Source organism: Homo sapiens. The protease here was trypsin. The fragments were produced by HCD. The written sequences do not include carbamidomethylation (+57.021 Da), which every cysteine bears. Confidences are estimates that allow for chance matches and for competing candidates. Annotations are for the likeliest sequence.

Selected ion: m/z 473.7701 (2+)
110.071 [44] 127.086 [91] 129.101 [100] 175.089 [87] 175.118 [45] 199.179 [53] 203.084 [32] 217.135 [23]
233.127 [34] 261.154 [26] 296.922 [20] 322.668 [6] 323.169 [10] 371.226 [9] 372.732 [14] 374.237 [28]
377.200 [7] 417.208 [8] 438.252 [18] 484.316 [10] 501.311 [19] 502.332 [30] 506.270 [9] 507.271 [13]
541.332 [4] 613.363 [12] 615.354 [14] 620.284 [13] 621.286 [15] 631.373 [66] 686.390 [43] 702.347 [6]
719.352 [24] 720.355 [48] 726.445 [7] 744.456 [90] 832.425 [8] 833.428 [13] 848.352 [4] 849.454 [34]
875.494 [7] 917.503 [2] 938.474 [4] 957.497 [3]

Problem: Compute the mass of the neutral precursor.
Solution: Take the m/z, subtract 1.00728, multiply what remains by 2, and you get 945.526 Da.

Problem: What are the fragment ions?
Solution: y3 261.154; y4 374.237; y5 502.332; y6 631.373; y7 744.456; y7^2 372.732; y8 875.494; y8^2 438.252; b2 203.084; b6 686.390; y1-H2O 129.101; y6-H2O 613.363; y7-H2O 726.445; a2 175.089; internal IEK 371.226

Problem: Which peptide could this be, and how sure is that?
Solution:
1) AMIEKLGGK, very strong, 99%

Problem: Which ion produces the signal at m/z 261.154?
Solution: The ion y3 gives the peak at m/z 261.154; it corresponds to the last 3 residues (GGK), charge 1+.

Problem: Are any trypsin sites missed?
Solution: 1 missed: after K5.

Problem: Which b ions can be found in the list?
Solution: b2 and b6.